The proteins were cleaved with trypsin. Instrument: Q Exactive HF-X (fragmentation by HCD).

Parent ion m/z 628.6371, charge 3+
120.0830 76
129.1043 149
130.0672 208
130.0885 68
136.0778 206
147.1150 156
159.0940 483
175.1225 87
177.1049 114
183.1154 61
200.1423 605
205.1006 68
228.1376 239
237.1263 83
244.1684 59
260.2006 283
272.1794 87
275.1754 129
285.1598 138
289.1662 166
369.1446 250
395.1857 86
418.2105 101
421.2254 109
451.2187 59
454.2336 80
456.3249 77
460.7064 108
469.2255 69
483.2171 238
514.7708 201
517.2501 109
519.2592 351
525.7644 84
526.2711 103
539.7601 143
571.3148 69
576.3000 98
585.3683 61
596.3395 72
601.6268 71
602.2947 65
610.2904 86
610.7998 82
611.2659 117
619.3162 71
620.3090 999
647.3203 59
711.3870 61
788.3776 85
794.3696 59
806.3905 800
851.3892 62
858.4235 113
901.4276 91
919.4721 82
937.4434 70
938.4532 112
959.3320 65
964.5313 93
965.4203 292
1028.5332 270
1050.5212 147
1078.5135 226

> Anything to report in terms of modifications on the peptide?
Yes, this peptide has oxidation on M6.

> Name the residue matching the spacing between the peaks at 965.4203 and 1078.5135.
A gap of 113.0932 fits leucine or isoleucine (L/I), residue mass 113.0841.

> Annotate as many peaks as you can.
- 175.1225: y1 +R
- 289.1662: y2 +N
- 418.2105: y3 +E
- 519.2592: y4 +T
- 620.3090: y5 +T
- 806.3905: y6 +W
- 919.4721: y7 +I
- 421.2254: b3 +YTR
- 647.3203: b5 +PE
- 851.3892: b7 +M(+15.99)G
- 965.4203: b8 +N
- 483.2171: b8^2
- 1078.5135: b9 +I
- 539.7601: b9^2
- 602.2947: y5-H2O
- 788.3776: y6-H2O
- 395.1857: y6-NH3^2
- 610.2904: y10-H2O^2
- 901.4276: b8-CH4SO
- 237.1263: a2
- 1050.5212: a9
- 136.0778: imm. Y
- 159.0940: imm. W

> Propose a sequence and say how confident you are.
#1 YTRPEM(+15.99)GNIWTTENR: 99%
Another precursor seems to contribute: NIGIM(+15.99)AHIDAGK, charge 2, m/z 628.34; its peaks: y1 147.1150, b2 228.1376, y3 275.1754, b3 285.1598, y7 711.3870, y8 858.4235, y10 1028.5332